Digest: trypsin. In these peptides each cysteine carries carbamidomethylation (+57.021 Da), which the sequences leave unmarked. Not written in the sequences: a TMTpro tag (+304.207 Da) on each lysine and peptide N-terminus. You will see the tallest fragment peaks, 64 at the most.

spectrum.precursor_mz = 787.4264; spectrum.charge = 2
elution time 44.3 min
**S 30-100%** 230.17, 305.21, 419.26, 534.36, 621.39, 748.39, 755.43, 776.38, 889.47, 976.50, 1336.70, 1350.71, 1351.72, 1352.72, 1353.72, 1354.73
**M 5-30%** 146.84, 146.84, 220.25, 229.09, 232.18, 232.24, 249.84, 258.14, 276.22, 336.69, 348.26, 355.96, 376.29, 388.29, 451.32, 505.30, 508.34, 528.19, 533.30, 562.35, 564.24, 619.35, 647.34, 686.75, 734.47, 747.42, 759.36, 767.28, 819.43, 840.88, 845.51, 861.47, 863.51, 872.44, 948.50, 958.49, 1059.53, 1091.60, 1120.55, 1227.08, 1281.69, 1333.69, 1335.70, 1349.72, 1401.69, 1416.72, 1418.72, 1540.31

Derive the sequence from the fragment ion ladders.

The precursor ion (m/z 787.4264, charge 2+) has a neutral mass of 1572.838 Da.

From a start of one proton (1.007), the b ions read from the N-terminal end:
b1 419.26: +418.25 = N with the terminal +304.21
b2 533.30: +114.04 = N
b3 647.34: +114.04 = N
b4 776.38: +129.04 = E
b5 889.47: +113.09 = L/I
b6 976.50: +87.03 = S
Delta mass, final b ion to full peptide (MH+ minus water): 579.33 = a gap consistent with K(+304.21) + M(+15.99)

From these steps alone: NNNELS[gap 579.33]. Any L could be I.

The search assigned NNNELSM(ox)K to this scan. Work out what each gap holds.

579.33 = M(ox)K(tmtpro) (calculated 579.338)
The whole peptide comes to 1572.843 Da, against 1572.838 measured.

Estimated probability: 99%
Assignments: y(1) at 451.32, b(1) at 419.26, b(2) at 533.30, b(3) at 647.34, b(4) at 776.38, b(5) at 889.47, b(6) at 976.50, y(2)-CH4SO at 534.36, y(3)-CH4SO at 621.39, y(4)-CH4SO at 734.47, y(5)-CH4SO at 863.51, y(7)-CH4SO at 1091.60, b(4)-NH3 at 759.36, b(5)-NH3 at 872.44, b(6)-H2O at 958.49, b(7)-CH4SO at 1059.53, a(2) at 505.30, a(3) at 619.35, a(4) at 748.39, a(5) at 861.47, a(6) at 948.50, parent-CH4SO 2+ at 755.43, whole tag at 305.21